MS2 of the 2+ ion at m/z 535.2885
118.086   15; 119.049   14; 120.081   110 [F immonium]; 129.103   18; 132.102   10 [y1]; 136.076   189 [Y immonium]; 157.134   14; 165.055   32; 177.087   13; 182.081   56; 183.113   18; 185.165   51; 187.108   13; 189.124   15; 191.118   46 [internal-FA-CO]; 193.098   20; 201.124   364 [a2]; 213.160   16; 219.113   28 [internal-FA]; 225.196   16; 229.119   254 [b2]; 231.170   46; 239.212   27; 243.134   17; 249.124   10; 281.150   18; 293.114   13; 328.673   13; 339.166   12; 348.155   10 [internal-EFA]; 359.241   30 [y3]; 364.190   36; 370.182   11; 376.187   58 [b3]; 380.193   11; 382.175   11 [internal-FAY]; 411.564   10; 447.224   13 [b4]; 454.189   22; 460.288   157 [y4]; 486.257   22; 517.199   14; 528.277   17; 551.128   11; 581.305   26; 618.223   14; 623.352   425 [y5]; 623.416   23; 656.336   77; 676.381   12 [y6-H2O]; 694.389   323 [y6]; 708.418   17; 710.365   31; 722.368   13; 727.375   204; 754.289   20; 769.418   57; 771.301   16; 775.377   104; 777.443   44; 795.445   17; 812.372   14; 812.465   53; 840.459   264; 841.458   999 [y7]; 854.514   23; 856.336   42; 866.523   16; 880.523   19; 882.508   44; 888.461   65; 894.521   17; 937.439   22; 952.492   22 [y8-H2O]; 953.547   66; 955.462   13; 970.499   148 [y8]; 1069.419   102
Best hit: VEFAYTARI (confident)
Modified residues: none | Chemical formula: C50H76N12O14 | Theoretical neutral mass: 1068.5604 Da | Error: +1.9 ppm | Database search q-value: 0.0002 | Source protein: Kelch-like protein 7 (KLHL7, Q8IXQ5) | Species: Homo sapiens | Stretches of unproven order: A7-R8

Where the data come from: Sample: Homo sapiens. Conditions of this sample: material: primary tumor tissue (large intestine); clinical group: mucinous adenocarcinoma; extract: HLA class I peptides (W6/32 immunoprecipitation). Protease treatment was omitted before the peptides were measured. Instrument used: Orbitrap Ascend.